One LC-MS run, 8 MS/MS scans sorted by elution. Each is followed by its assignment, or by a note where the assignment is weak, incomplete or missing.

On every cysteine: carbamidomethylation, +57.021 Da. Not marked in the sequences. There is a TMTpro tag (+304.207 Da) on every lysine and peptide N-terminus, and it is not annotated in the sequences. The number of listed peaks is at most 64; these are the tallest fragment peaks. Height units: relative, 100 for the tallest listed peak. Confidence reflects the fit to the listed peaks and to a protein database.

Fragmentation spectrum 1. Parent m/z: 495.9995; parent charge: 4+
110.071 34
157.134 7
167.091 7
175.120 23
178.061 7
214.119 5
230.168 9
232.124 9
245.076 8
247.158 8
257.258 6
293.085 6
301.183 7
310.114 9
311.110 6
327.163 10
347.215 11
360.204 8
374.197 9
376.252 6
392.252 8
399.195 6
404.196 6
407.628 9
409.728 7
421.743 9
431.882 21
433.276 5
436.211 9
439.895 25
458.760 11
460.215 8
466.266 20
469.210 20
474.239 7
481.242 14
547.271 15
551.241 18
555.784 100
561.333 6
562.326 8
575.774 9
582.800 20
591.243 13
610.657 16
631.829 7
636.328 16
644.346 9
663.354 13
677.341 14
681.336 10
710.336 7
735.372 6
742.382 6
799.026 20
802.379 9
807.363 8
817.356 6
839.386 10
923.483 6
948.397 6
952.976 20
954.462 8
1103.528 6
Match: no confident match

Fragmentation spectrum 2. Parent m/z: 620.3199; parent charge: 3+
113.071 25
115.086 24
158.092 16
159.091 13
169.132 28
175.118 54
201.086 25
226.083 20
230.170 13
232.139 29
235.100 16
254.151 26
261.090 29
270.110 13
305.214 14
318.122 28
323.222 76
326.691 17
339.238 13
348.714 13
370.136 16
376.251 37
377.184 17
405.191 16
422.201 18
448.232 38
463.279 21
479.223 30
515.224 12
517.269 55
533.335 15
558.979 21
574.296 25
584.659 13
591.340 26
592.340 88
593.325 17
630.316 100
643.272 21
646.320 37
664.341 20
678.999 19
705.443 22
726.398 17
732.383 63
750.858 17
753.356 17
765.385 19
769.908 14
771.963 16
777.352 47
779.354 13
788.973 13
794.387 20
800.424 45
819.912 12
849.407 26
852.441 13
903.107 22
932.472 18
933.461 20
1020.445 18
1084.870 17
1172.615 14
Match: no reliable match

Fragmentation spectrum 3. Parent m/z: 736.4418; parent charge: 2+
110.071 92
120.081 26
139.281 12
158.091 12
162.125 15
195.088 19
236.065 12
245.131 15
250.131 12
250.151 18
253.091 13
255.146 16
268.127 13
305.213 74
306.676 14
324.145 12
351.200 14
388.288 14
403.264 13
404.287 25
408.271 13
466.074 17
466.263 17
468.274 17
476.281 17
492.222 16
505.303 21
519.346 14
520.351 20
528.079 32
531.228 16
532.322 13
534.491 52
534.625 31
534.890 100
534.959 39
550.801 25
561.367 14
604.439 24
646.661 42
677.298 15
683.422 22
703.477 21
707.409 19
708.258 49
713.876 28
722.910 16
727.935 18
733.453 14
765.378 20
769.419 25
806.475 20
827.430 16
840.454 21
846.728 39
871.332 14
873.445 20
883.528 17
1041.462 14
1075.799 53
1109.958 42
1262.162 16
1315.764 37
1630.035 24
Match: TLLASACK
Match confidence: less likely, 25%
Also possible: something else (more likely than not, 75%)
Ions assigned:
mz,ion
305.213,intact tag
769.419,y4
604.439,a3
703.477,b4
840.454,y5
727.935,precursor-NH3^2
468.274,y6-H2O^2
519.346,b2

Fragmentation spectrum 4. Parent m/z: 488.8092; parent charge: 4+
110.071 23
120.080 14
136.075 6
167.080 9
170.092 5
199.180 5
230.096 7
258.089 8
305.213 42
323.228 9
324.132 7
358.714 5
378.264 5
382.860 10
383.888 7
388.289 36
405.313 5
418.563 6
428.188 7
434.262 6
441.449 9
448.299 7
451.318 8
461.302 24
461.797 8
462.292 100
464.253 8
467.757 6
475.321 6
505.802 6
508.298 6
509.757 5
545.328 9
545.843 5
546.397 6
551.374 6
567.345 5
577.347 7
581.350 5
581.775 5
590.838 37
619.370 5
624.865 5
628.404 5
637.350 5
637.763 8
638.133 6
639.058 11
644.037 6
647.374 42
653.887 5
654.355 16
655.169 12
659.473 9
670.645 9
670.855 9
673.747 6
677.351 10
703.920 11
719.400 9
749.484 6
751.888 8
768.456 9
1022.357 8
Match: no peptide assigned

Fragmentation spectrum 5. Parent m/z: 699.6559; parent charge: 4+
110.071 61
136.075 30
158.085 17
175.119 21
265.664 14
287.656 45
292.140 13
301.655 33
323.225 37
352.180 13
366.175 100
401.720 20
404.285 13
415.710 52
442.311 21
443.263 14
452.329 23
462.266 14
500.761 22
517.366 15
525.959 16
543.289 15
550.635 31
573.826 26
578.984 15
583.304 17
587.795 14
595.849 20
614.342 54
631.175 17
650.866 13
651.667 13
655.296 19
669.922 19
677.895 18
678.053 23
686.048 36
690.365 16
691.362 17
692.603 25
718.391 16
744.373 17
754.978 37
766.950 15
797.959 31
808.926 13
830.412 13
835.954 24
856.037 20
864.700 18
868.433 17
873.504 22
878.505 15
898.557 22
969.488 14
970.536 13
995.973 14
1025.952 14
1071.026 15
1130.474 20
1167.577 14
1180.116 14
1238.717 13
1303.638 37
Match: CHEVIGSSLLFIHDKK
Match confidence: about even, 50%
Also possible: something else (about even, 50%)
Ions assigned:
mz,ion
366.175,b3^2
110.071,immonium H
415.710,b4^2
754.978,y7^2
301.655,b2^2
500.761,b6^2
442.311,y2^2
587.795,b8^2
830.412,b4

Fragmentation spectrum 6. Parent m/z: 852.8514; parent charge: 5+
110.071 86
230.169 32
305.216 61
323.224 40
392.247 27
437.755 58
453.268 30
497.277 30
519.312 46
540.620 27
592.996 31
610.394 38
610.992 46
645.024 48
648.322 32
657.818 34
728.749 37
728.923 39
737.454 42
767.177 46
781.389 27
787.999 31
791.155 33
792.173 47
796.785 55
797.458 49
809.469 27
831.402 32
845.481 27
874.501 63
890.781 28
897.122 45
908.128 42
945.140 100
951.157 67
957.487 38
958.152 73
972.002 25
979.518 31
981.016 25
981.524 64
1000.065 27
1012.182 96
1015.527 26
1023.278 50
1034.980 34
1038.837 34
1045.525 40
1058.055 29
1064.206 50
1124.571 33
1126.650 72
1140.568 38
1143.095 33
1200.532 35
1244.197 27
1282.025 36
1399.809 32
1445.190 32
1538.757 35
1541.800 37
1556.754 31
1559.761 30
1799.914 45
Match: no peptide assigned

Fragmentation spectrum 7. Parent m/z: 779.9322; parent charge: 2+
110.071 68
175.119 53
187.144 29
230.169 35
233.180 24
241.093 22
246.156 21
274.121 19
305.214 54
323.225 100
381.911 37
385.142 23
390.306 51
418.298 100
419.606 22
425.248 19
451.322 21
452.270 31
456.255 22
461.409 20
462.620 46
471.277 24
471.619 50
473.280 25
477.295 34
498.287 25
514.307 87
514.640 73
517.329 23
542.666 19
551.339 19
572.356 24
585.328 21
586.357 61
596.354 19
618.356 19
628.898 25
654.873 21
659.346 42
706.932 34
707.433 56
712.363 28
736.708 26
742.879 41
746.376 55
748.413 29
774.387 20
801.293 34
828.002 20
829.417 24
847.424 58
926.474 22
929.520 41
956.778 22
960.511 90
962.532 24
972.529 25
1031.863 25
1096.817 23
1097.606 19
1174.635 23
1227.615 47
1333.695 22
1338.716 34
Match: no reliable match

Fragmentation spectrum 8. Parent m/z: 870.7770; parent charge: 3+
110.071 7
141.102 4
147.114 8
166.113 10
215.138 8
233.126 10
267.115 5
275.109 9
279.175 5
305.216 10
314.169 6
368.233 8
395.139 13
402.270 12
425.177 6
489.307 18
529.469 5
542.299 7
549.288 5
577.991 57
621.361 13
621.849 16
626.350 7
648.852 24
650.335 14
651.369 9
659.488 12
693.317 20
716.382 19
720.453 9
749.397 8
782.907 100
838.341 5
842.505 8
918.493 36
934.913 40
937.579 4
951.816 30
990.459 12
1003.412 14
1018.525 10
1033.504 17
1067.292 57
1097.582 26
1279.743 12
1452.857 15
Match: none found

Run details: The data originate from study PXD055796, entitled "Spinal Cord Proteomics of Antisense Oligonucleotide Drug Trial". Material from Homo sapiens was analysed. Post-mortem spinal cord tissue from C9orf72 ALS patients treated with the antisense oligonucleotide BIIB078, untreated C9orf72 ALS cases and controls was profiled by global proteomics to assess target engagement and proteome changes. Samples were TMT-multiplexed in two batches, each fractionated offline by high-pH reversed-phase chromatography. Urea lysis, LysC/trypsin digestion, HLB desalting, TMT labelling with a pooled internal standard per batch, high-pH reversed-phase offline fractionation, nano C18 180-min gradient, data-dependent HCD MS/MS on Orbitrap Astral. Sample conditions: run type: fraction series; material: spinal cord tissue; extract: high-pH reversed-phase peptide fraction; fraction: 25. Peptides were generated by digestion with trypsin. Data were collected with HCD fragmentation on Orbitrap Astral.